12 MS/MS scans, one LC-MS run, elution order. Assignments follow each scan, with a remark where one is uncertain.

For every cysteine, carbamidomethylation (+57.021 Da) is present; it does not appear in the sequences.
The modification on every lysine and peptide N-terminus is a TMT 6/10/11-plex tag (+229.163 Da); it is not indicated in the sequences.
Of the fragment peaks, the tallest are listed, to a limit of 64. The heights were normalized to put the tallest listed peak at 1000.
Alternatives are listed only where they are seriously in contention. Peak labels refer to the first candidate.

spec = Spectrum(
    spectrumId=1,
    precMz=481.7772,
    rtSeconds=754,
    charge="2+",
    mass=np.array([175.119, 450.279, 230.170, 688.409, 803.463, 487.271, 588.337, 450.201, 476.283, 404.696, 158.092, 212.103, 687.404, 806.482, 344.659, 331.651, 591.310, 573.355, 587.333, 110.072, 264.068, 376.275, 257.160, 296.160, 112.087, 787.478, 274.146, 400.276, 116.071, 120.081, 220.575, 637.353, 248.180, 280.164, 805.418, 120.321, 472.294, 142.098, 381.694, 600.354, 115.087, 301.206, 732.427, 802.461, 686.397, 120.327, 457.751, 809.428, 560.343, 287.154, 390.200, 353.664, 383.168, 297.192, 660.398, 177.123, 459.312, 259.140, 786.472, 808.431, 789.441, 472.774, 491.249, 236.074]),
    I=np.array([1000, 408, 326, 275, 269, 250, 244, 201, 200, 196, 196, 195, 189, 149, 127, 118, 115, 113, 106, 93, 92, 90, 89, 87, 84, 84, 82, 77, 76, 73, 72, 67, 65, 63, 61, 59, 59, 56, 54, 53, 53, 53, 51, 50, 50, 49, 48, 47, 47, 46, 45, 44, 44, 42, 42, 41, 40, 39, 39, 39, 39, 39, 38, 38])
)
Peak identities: 175.119 (y1); 476.283 (y4); 591.310 (y5); 296.160 (y5++); 301.206 (b1); 487.271 (b3); 600.354 (b4); 158.092 (y1-NH3); 259.140 (y2-NH3); 287.154 (y5-H2O++); 472.774 (p-H2O++); 112.087 (imm R-NH3); 230.170 (intact tag)
Peptide call: AADLSTR
Match confidence: likely
Alternatives: none close
Neutral mass: 961.540 Da

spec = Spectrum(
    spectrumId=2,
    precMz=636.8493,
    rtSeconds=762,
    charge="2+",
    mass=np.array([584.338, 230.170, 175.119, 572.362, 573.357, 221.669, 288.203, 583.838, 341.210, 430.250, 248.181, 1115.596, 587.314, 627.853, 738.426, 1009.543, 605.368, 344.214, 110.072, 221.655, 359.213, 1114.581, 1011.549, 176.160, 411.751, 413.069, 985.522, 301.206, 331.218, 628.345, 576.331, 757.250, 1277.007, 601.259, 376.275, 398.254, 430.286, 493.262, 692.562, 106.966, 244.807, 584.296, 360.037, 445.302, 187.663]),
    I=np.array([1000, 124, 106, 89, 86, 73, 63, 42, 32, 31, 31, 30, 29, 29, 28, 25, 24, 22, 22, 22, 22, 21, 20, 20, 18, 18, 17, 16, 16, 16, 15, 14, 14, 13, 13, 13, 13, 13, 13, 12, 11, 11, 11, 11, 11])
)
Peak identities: none
Peptide call: no confident match
Neutral mass: 1271.684 Da

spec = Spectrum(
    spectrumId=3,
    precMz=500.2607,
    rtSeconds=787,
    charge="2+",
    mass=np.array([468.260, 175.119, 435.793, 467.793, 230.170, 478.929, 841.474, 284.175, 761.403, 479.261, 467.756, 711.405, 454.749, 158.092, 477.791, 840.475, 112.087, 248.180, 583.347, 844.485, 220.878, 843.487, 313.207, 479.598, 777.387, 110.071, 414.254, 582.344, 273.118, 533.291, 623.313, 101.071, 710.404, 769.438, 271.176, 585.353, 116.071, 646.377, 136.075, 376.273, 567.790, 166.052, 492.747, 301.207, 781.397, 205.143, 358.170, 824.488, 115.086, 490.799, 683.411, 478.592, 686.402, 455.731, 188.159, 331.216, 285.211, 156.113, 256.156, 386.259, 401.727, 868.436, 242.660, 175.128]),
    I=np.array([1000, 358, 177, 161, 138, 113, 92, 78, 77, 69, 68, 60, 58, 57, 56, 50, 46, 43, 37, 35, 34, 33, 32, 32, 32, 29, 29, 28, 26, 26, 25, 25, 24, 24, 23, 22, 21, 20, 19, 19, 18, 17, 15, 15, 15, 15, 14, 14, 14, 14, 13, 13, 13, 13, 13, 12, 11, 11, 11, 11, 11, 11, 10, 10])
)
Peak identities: none
Peptide call: none found
Neutral mass: 998.507 Da

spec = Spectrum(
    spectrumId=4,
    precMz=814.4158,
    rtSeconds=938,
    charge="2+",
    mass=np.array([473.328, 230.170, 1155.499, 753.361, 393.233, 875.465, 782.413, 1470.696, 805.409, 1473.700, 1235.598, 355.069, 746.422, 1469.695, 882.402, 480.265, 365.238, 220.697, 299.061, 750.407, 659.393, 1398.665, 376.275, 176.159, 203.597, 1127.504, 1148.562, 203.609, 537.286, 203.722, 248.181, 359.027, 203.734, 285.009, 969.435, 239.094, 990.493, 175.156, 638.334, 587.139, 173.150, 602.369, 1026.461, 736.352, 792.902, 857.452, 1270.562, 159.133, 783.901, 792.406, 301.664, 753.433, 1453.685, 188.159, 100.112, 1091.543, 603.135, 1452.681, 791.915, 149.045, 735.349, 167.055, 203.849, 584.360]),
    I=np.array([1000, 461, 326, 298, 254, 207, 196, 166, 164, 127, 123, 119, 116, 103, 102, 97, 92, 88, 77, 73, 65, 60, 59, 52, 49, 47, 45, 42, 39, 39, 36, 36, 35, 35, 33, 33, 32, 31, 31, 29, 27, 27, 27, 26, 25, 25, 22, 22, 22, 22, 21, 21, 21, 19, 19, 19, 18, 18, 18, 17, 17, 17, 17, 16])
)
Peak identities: none
Peptide call: unassigned
Neutral mass: 1626.817 Da

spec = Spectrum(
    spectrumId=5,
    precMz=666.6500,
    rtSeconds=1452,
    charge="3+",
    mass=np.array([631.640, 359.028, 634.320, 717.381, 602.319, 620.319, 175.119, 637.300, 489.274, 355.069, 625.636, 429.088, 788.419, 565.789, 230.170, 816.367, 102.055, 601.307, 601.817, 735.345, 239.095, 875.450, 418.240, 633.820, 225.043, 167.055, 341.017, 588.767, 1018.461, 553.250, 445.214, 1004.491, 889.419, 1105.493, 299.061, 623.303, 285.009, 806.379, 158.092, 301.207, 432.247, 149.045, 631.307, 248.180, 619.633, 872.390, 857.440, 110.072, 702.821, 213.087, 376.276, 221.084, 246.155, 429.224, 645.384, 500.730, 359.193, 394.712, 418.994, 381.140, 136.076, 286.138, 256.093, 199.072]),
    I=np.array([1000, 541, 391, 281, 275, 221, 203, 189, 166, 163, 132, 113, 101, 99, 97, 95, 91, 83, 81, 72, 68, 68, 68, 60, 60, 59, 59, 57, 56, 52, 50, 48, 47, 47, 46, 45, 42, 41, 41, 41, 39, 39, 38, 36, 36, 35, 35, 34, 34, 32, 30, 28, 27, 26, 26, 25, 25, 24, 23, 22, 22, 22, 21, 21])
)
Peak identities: none
Peptide call: no reliable match
Neutral mass: 1996.928 Da

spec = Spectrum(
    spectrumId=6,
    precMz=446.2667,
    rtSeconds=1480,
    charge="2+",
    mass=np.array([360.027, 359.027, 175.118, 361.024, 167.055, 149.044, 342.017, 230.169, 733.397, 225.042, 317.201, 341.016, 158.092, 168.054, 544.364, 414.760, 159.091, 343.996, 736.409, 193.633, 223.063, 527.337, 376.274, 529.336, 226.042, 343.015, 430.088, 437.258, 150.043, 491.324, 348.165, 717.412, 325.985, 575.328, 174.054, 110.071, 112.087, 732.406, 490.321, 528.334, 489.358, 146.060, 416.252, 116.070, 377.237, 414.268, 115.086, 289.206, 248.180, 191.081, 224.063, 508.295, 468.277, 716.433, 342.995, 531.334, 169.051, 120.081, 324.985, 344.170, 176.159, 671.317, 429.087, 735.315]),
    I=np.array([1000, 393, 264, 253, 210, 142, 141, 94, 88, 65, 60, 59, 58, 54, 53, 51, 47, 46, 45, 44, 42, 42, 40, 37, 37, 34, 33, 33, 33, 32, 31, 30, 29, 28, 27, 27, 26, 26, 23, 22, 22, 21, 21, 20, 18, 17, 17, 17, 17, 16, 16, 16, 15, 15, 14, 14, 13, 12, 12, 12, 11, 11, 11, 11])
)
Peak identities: none
Peptide call: no reliable match
Neutral mass: 890.519 Da

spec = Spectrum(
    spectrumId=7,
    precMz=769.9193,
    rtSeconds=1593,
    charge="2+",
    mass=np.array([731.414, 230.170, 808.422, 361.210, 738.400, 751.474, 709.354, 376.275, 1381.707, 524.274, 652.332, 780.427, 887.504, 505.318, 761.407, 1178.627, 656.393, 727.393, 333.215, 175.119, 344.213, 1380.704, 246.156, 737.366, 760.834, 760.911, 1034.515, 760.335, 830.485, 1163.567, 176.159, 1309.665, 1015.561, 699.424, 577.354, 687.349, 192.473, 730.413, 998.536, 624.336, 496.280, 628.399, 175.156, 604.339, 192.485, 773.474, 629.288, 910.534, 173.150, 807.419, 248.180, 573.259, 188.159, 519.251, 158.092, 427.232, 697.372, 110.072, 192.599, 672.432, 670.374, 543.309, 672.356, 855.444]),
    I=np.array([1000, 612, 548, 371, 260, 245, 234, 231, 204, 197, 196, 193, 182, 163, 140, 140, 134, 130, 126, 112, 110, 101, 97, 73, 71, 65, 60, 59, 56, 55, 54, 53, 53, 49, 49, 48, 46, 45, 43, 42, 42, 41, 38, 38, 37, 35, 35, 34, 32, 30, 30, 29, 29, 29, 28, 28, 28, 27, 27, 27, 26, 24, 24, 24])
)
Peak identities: 376.275 (y1); 505.318 (y2); 731.414 (y4); 830.485 (y5); 887.504 (y6); 1015.561 (y7); 1178.627 (y8); 361.210 (b1); 524.274 (b2); 652.332 (b3); 709.354 (b4); 808.422 (b5); 1034.515 (b7); 1163.567 (b8); 998.536 (y7-NH3); 333.215 (a1); 496.280 (a2); 624.336 (a3); 780.427 (a5); 760.911 (p-H2O++); 761.407 (p-NH3++); 230.170 (intact tag)
Peptide call: MYQGVPEEK
Match confidence: near certain
Alternatives: none close
Molecular formula: C63[13C]8H113N13[15N]2O20S
Share of listed intensity explained: 64%
Bond coverage: 7 of 8
Neutral mass: 1537.824 Da
Order taken from the database: P6-E7

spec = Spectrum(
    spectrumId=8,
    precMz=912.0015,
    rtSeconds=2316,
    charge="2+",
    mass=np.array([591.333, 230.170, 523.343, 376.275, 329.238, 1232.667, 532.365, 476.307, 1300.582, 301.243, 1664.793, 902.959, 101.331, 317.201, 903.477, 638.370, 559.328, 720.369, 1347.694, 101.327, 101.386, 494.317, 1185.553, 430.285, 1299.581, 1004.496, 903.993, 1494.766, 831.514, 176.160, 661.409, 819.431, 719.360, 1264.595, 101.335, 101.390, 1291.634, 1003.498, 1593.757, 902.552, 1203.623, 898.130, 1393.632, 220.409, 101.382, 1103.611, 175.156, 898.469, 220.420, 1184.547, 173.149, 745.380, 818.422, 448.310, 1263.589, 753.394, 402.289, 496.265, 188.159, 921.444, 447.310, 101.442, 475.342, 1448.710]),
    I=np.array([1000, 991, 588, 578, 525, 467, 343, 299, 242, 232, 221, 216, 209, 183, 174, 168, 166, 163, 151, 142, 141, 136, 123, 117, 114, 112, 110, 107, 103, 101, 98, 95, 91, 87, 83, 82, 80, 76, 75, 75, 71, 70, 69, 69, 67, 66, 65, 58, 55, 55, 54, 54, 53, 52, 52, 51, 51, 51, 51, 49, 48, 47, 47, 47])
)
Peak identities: none
Peptide call: unidentified
Neutral mass: 1821.988 Da
Several fragments fit a peptide of similar m/z: SLECVSYDDFK (2+), giving 376.275 (y1); 430.285 (b2); 523.343 (y2); 559.328 (b3); 638.370 (y3); 719.360 (b4); 753.394 (y4); 1003.498 (y6)

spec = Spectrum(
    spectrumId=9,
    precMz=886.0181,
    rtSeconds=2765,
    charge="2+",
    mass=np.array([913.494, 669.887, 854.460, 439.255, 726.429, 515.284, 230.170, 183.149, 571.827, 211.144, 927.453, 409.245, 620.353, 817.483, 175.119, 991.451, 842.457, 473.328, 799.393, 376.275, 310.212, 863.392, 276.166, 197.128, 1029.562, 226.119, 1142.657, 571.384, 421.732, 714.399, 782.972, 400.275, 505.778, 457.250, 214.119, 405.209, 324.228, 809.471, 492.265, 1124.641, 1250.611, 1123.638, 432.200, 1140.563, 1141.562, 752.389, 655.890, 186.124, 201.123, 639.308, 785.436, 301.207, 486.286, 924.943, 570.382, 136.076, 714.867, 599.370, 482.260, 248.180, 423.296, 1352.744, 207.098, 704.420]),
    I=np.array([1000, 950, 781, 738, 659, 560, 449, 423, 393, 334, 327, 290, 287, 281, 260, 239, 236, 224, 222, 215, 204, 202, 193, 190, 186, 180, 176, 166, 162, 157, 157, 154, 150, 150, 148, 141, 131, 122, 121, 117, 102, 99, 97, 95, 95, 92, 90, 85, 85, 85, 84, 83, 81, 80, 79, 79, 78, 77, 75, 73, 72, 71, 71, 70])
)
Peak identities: none
Peptide call: no peptide assigned
Neutral mass: 1770.022 Da

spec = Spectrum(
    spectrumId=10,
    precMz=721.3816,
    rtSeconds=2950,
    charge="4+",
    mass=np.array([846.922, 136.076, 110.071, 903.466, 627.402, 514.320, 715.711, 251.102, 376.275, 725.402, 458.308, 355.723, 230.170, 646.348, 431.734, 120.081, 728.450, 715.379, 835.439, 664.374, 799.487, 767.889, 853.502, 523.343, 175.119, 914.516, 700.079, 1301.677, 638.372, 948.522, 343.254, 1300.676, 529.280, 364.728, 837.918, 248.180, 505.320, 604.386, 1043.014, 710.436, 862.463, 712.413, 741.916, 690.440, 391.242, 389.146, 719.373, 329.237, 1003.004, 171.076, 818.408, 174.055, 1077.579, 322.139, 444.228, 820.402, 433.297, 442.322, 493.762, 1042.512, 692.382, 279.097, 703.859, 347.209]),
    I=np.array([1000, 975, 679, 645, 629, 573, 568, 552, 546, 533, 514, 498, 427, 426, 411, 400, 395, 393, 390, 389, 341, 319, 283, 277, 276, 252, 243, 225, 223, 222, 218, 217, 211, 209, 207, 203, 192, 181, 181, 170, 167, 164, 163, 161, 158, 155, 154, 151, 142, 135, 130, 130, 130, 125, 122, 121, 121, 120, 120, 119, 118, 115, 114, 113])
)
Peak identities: none
Peptide call: unknown
Neutral mass: 2881.497 Da

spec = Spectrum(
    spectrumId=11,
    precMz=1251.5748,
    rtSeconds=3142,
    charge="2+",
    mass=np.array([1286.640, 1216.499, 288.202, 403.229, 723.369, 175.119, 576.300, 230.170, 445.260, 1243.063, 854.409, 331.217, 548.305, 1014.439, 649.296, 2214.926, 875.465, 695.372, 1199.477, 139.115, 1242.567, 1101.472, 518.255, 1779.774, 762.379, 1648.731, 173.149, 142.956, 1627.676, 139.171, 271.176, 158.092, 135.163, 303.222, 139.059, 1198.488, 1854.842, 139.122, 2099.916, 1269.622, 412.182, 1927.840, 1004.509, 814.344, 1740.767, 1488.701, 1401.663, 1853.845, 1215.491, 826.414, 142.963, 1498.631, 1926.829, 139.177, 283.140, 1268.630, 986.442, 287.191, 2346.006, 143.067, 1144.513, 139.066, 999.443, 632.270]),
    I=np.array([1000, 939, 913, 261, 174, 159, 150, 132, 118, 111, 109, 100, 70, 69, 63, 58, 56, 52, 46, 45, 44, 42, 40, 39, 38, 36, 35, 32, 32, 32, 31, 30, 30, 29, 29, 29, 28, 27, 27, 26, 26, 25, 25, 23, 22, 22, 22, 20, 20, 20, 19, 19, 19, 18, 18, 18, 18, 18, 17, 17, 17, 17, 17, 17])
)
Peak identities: 175.119 (y1); 288.202 (y2); 403.229 (y3); 518.255 (y4); 649.296 (y5); 762.379 (y6); 875.465 (y7); 1004.509 (y8); 1286.640 (y11); 1401.663 (y12); 1488.701 (y13); 1648.731 (y14); 1779.774 (y15); 1926.829 (y16); 331.217 (b1); 445.260 (b2); 576.300 (b3); 723.369 (b4); 854.409 (b5); 1014.439 (b6); 1101.472 (b7); 1216.499 (b8); 1498.631 (b11); 1627.676 (b12); 1740.767 (b13); 1853.845 (b14); 2099.916 (b16); 2214.926 (b17); 158.092 (y1-NH3); 271.176 (y2-NH3); 632.270 (y5-NH3); 1268.630 (y11-H2O); 1269.622 (y11-NH3); 1198.488 (b8-H2O); 1199.477 (b8-NH3); 303.222 (a1); 548.305 (a3); 695.372 (a4); 826.414 (a5); 986.442 (a6); 1242.567 (p-H2O++); 1243.063 (p-NH3++); 283.140 (internal-PGQ); 412.182 (internal-PGQE); 230.170 (intact tag); 1854.842 (b14 isotope); 1927.840 (y16 isotope)
Peptide call: TNMFMCSDPGQELIMDDLR
Match confidence: near certain
Alternatives: none close
Molecular formula: C101[13C]4H169N26[15N]O35S4
Share of listed intensity explained: 93%
Bond coverage: 16 of 18
Neutral mass: 2501.135 Da
Order taken from the database: P9-Q11

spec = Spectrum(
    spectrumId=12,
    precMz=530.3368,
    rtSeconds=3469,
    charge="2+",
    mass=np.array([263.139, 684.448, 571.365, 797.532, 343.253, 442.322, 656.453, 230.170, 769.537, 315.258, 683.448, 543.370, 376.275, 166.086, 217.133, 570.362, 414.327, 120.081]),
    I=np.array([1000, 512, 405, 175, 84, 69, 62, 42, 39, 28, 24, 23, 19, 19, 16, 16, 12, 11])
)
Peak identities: 166.086 (y1); 263.139 (y2); 343.253 (b1); 442.322 (b2); 571.365 (b3); 684.448 (b4); 797.532 (b5); 315.258 (a1); 414.327 (a2); 543.370 (a3); 656.453 (a4); 769.537 (a5); 120.081 (imm F); 230.170 (intact tag)
Peptide call: LVELLPF
Match confidence: very likely
Alternatives: none close
Molecular formula: C50[13C]4H87N8[15N]O12
Share of listed intensity explained: 97%
Bond coverage: 6 of 6
Source protein: 6-phosphofructokinase (DQK91_11620, A0A6P1ZFA1)
Neutral mass: 1058.659 Da
Order taken from the database: none

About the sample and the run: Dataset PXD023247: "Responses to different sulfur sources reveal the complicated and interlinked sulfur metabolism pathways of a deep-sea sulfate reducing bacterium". In terms of species, the sample is from Oceanidesulfovibrio marinus. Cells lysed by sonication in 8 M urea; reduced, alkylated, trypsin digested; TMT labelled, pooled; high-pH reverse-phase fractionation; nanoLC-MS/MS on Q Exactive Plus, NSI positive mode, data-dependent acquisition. Conditions of this sample: run type: fraction series; strain: CS1; material: cells. Proteins were digested with trypsin. Instrument: Q Exactive Plus (fragmentation by HCD).